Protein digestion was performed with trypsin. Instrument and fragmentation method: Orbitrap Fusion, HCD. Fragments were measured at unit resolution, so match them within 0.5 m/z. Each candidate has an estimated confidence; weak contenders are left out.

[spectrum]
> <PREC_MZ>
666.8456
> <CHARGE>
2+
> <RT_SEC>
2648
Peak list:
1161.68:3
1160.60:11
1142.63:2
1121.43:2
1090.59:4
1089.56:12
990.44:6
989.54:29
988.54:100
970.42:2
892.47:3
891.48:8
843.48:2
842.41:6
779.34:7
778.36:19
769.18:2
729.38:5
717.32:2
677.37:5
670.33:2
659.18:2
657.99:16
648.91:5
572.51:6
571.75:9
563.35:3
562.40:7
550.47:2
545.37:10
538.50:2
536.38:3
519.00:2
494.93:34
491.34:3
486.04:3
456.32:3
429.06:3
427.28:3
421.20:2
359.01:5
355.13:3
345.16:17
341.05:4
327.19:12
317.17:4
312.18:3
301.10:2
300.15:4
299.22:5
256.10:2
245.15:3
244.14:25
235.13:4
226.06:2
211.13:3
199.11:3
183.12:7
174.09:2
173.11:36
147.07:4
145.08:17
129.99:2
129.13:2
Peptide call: TAATPITDAC[Carbamidomethyl]AIK (0.99)
Calculated monoisotopic mass: 1331.6755 Da
Observed mass: 1331.677 Da
Stretches of unproven order: T1-A2, C10-I12
Explained peaks:
147.07: y1
491.34: y4
562.40: y5
677.37: y6
778.36: y7
891.48: y8
988.54: y9
494.93: y9++
1089.56: y10
1160.60: y11
173.11: b2
244.14: b3
345.16: b4
842.41: b9
129.13: y1-H2O
129.99: y1-NH3
970.42: y9-H2O
1142.63: y11-H2O
571.75: y11-H2O++
226.06: b3-H2O
327.19: b4-H2O
145.08: a2
317.17: a4
545.37: y10++ or y5-NH3
657.99: precursor-H2O++
563.35: y5 iso1
779.34: y7 iso1
843.48: b9 iso1
892.47: y8 iso1
989.54: y9 iso1
1090.59: y10 iso1
1161.68: y11 iso1